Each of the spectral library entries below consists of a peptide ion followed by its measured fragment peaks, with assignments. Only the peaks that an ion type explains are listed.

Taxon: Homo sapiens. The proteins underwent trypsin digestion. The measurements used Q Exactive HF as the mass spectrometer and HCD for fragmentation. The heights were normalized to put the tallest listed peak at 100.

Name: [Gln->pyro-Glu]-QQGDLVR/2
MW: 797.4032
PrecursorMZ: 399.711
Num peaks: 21
101.072 5 Q immonium
112.088 6 R-NH3 immonium
158.093 7 y1-NH3
175.120 93 y1
212.104 29 a2
222.089 4 b2-H2O
223.072 15 b2-NH3
240.099 56 b2
257.162 6 y2-NH3
274.188 51 y2
280.093 5 b3-NH3
286.142 8 int. GDL
297.121 14 b3
335.189 4 y6-H2O++
387.273 59 y3
395.122 16 b4-NH3
412.148 23 b4
502.301 18 y4
541.310 8 y5-H2O
559.322 100 y5
670.356 10 y6-NH3
Confidence: 0.99